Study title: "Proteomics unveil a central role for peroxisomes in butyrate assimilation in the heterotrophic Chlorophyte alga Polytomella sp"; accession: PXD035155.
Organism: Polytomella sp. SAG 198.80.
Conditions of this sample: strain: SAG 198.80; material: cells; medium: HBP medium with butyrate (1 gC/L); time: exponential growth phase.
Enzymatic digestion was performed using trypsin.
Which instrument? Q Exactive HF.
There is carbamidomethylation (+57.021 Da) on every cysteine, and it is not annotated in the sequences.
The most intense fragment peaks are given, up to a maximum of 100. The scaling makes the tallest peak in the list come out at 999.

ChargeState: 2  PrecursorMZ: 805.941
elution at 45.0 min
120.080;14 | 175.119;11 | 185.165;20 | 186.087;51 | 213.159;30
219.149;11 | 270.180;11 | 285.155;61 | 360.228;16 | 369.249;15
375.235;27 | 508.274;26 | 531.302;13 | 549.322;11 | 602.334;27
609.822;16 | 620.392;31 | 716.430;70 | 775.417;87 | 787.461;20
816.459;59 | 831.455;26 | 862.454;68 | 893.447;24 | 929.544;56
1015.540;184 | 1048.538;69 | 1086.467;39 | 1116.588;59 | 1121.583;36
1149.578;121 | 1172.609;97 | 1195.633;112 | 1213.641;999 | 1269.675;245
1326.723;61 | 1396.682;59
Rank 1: GQVLPTPSDLIDTVR
Estimated confidence: near certain, 99%
Not ruled out: n/a
Mods: none
Formula: C70H119N19O24
Share of listed intensity explained: 60%
Backbone bonds with an ion: 9 of 14
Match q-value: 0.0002
Observed mass: 1609.867 Da
Residues whose order the peaks leave open: G1-Q2, P7-S8, L10-D12, T13-V14
Peaks accounted for:
mz,ion
175.119,y1
185.165,int VL-CO
186.087,b2
213.159,int VL
285.155,b3
375.235,y3
508.274,y9²⁺
716.430,y6
831.455,y7
1015.540,y9
1116.588,y10
1195.633,y11-H2O
1213.641,y11
1326.723,y12